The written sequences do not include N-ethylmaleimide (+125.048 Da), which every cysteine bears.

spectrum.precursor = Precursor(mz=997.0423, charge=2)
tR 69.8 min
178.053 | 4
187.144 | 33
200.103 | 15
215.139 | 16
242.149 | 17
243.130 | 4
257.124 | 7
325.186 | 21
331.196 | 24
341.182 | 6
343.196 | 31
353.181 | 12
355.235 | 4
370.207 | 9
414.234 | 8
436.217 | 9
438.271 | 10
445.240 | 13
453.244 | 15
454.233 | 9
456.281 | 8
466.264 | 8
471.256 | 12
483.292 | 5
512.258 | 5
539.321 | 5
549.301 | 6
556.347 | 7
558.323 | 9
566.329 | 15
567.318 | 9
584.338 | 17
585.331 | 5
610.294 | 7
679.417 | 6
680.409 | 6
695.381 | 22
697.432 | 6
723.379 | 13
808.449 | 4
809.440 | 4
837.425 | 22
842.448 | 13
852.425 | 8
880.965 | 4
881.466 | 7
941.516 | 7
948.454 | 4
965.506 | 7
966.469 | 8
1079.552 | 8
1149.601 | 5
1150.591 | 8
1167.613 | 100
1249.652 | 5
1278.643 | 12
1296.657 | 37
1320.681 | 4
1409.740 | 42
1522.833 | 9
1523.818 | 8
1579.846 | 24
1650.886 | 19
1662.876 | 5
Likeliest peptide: TLQAGLLEPEVFHLNPSK
ID confidence: 99%
Elemental formula: C91H145N23O27
Monoisotopic mass: 1992.0680 Da
Intensity explained: 78%
Bonds covered: 13 of 17
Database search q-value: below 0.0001
Protein match: Carnitine O-palmitoyltransferase 2, mitochondrial (Cpt2, P18886)
Residues: 165-182
Protein's organism: Rattus norvegicus
Measured neutral mass: 1992.070 Da
Residues whose order the peaks leave open: T1-L2, P9-E10, P16-K18
Identified fragments:
178.053 | 4 = unassigned
187.144 | 33 = a2
200.103 | 15 = int(QA)
215.139 | 16 = b2
242.149 | 17 = int(LQ)
243.130 | 4 = unassigned
257.124 | 7 = int(QAG)
325.186 | 21 = b3-18
331.196 | 24 = y3
341.182 | 6 = unassigned
343.196 | 31 = b3
353.181 | 12 = unassigned
355.235 | 4 = int(AGLL)
370.207 | 9 = int(LQAG)
414.234 | 8 = b4
436.217 | 9 = unassigned
438.271 | 10 = unassigned
445.240 | 13 = y4
453.244 | 15 = b5-18
454.233 | 9 = b5-17
456.281 | 8 = unassigned
466.264 | 8 = unassigned
471.256 | 12 = b5
483.292 | 5 = unassigned
512.258 | 5 = int(FHLN)
539.321 | 5 = unassigned
549.301 | 6 = unassigned
556.347 | 7 = a6
558.323 | 9 = y5
566.329 | 15 = b6-18
567.318 | 9 = unassigned
584.338 | 17 = b6
585.331 | 5 = unassigned
610.294 | 7 = int(PEVFH)
679.417 | 6 = b7-18
680.409 | 6 = unassigned
695.381 | 22 = y6
697.432 | 6 = unassigned
723.379 | 13 = int(PEVFHL)
808.449 | 4 = b8-18
809.440 | 4 = b8-17
837.425 | 22 = unassigned
842.448 | 13 = y7
852.425 | 8 = unassigned
880.965 | 4 = y16-18^2
881.466 | 7 = y16-17^2
941.516 | 7 = y8
948.454 | 4 = unassigned
965.506 | 7 = unassigned
966.469 | 8 = unassigned
1079.552 | 8 = unassigned
1149.601 | 5 = y10-18
1150.591 | 8 = y10-17
1167.613 | 100 = y10
1249.652 | 5 = unassigned
1278.643 | 12 = y11-18
1296.657 | 37 = y11
1320.681 | 4 = unassigned
1409.740 | 42 = y12
1522.833 | 9 = y13
1523.818 | 8 = unassigned
1579.846 | 24 = y14
1650.886 | 19 = y15
1662.876 | 5 = b15

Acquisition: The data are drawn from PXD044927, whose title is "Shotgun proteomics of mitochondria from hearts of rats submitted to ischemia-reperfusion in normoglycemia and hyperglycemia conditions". The sample was sourced from Rattus norvegicus. Recorded for this sample: material: cardiac mitochondria; treatment: ex vivo ischemia-reperfusion; medium: hyperglycemic Krebs-Henseleit buffer. Protease: trypsin. The spectra were recorded on Q Exactive HF.